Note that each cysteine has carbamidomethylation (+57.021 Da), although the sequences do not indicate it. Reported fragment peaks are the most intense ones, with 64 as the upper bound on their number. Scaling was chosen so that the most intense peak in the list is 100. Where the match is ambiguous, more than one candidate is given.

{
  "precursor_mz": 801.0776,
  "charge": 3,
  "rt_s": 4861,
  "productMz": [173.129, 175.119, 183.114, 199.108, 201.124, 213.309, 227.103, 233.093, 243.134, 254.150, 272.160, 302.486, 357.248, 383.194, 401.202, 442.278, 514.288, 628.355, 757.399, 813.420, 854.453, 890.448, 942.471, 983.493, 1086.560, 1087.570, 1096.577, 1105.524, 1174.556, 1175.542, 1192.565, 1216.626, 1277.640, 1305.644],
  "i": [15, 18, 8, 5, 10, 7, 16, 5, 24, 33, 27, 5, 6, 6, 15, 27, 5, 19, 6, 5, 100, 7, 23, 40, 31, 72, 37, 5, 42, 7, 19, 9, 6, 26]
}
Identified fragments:
- 175.119: y(1) +R
- 442.278: y(4) +PAV
- 628.355: y(5) +W
- 757.399: y(6) +E
- 854.453: y(7) +P
- 983.493: y(8) +E
- 1096.577: y(9) +I
- 813.420: b(8)
- 942.471: b(9) +E
- 1105.524: b(10) +Y
- 1192.565: b(11) +S
- 1305.644: b(12) +I
- 1174.556: b(11)-H2O
- 1175.542: b(11)-NH3
- 173.129: int SI-CO
- 183.114: int SI-H2O
- 199.108: int EP-CO
- 201.124: int SI
- 227.103: int EP
- 243.134: int IE
Interpretation: NGALRDSVEYSIIEPEWPAVR 0.99
Elemental formula: C107H165N29O34; Mass error: +1.5 ppm; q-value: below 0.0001; Precursor neutral mass: 2400.211 Da; Order taken from the database: N1-V8, P18-V20

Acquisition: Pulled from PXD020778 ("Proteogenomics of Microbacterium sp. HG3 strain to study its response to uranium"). Source species: Microbacterium sp. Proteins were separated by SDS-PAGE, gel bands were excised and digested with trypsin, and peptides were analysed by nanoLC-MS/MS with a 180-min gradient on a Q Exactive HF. Recorded for this sample: strain: HG3. Protease for the digest: trypsin. The spectra were recorded on Q Exactive HF.